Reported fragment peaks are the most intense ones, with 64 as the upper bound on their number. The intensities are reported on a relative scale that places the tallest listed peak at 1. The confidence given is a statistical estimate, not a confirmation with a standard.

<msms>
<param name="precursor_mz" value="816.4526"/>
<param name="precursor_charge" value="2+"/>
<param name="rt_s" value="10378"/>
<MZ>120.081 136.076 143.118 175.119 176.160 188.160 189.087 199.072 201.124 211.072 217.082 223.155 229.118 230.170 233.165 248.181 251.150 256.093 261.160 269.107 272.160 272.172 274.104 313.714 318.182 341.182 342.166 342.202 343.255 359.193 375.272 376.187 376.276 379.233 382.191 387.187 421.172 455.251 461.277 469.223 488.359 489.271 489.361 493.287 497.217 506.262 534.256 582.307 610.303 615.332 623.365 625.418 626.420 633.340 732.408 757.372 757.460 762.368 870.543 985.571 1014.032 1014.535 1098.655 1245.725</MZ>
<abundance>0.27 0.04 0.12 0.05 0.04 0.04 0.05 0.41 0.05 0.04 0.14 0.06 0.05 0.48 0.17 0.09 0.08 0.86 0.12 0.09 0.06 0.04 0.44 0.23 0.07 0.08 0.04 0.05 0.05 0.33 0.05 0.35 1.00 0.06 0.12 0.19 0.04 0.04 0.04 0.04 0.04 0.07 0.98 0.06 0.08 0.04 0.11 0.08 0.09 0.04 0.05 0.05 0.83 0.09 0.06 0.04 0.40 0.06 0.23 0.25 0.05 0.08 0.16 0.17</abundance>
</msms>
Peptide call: DTGIFLDLMHLK[+229.1629] [99%]
PTMs: a TMT 6/10/11-plex tag on K12
Chemical formula: C72[13C]4H123N16[15N]O20S
Precursor error: -3.0 ppm
Bond coverage: 10 of 11
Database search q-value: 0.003
Protein: X-ray repair cross-complementing protein 6 (XRCC6, P12956)
Annotated peaks: 120.081 = Imm-F, 189.087 = a2, 199.072 = b2-H2O, 201.124 = internal LD-CO, 217.082 = b2, 223.155 = internal HL-CO, 229.118 = internal LD, 230.170 = whole tag, 233.165 = internal IF-CO, 251.150 = internal HL, 256.093 = b3-H2O, 261.160 = internal IF, 269.107 = internal MH, 272.160 = internal TGI, 274.104 = b3, 318.182 = internal GIF, 342.202 = internal LDL, 359.193 = a4, 376.187 = internal FLD, 376.276 = y1, 382.191 = internal LMH, 387.187 = b4, 489.271 = internal IFLD, 489.361 = y2, 493.287 = y6^2, 497.217 = internal DLMH, 506.262 = a5, 534.256 = b5, 623.365 = y8^2, 626.420 = y3, 757.460 = y4, 762.368 = b7, 870.543 = y5, 985.571 = y6, 1098.655 = y7, 1245.725 = y8

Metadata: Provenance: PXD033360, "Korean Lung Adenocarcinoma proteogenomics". organism=Homo sapiens. Recorded for this sample: material: lung tissue; clinical group: never-smoker lung adenocarcinoma without EGFR or ALK alteration; extract: tryptic peptides, high-pH reversed-phase fraction, global proteome; fraction: 24. The proteins were cleaved with trypsin. Data were collected with HCD fragmentation on Q Exactive.